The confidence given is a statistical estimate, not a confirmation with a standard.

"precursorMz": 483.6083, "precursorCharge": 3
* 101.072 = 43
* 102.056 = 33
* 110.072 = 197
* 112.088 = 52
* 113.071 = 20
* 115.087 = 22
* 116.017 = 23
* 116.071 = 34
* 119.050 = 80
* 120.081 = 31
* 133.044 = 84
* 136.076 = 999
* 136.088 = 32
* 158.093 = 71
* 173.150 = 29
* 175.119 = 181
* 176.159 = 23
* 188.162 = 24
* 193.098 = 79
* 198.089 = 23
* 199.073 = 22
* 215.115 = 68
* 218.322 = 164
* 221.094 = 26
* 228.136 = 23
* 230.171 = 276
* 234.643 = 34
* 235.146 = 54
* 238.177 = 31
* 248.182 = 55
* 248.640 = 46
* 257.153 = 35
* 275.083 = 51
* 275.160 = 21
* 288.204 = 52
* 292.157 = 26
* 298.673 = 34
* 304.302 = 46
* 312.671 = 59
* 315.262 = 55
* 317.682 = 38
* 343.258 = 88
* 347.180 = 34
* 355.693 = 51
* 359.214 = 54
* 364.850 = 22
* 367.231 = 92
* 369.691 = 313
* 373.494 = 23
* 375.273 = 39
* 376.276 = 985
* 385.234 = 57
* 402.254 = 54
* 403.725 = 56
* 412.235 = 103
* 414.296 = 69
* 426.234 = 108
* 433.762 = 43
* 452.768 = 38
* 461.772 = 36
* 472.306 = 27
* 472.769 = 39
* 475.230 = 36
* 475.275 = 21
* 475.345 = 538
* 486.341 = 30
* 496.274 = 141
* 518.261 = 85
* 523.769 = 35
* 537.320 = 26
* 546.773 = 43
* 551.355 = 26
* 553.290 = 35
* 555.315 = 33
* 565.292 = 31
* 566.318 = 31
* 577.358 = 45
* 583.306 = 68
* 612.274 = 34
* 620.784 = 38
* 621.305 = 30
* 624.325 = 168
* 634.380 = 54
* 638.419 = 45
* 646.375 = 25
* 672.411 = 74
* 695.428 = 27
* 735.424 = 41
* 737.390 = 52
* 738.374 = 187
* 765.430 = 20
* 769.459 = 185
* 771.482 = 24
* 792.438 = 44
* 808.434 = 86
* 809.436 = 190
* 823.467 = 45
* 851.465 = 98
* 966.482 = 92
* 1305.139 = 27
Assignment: [TMT6plex]-EHSPPGEVVLR [very high, 99%]
Monoisotopic mass: 1447.7986 Da
Error: +3.1 ppm
Observed mass: 1447.803 Da
Interpreted peaks: 102.056 = imm. E | 110.072 = imm. H | 112.088 = imm. R-NH3 | 158.093 = y1-NH3 | 175.119 = y1 | 230.171 = intact tag | 248.640 = b2++ | 288.204 = y2 | 292.157 = b3++ | 359.214 = b1 | 385.234 = y7++ | 433.762 = y8++ | 486.341 = y4 | 496.274 = b2 | 555.315 = a3 | 565.292 = b3-H2O | 583.306 = b3 | 672.411 = y6 | 769.459 = y7
Looks chimeric with: [TMT6plex]-HEQNIDC[Carbamidomethyl]GGGYVK[TMT6plex], 4+, precursor 484.50. Ions: 376.276 = y1 | 475.345 = y2 | 695.428 = y4 | 738.374 = b4 | 851.465 = b5 | 966.482 = b6

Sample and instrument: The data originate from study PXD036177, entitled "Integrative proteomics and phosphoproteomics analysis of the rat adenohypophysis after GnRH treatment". Species of origin: Rattus norvegicus. Sample details: material: adenohypophysis; multiplexed conditions: negative control and GnRH (gonadorelin) treated. The digestion used trypsin. Precursors were fragmented using HCD; instrument: Q Exactive HF.